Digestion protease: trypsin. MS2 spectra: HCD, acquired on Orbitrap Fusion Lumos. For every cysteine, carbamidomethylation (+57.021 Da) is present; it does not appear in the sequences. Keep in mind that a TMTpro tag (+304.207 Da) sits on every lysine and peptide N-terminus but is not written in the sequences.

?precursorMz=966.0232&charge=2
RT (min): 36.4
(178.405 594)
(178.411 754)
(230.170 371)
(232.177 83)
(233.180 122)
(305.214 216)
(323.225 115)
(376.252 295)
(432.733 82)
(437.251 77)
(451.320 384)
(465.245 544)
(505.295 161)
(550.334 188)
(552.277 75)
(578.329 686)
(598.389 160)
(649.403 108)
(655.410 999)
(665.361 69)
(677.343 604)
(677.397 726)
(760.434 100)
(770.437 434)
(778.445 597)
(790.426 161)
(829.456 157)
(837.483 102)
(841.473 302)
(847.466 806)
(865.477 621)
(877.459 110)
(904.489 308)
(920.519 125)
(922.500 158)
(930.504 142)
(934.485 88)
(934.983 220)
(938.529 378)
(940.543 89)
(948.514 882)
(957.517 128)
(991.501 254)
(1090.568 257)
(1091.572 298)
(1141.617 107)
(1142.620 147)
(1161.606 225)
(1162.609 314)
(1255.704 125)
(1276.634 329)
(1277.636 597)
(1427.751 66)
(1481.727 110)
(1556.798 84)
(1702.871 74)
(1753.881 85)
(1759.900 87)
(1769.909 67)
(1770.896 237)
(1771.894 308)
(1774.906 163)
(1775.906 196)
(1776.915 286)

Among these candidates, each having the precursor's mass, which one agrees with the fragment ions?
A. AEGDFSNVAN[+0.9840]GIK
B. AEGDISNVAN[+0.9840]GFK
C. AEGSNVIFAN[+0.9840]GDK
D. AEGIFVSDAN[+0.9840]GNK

B (AEGDISNVAN[+0.9840]GFK).

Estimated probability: 0.99
Fragment annotation: {"y1": 451.32, "y2": 598.39, "y3": 655.41, "y4": 770.44, "y5": 841.47, "y6": 940.54, "y8": 1141.62, "b1": 376.25, "b2": 505.30, "b4": 677.34, "b5": 790.43, "b6": 877.46, "b7": 991.50, "b8": 1090.57, "b9": 1161.61, "b10": 1276.63, "p-NH3^2+": 957.52, "whole tag": 305.21, "b8 isotope": 1091.57, "y8 isotope": 1142.62, "b9 isotope": 1162.61}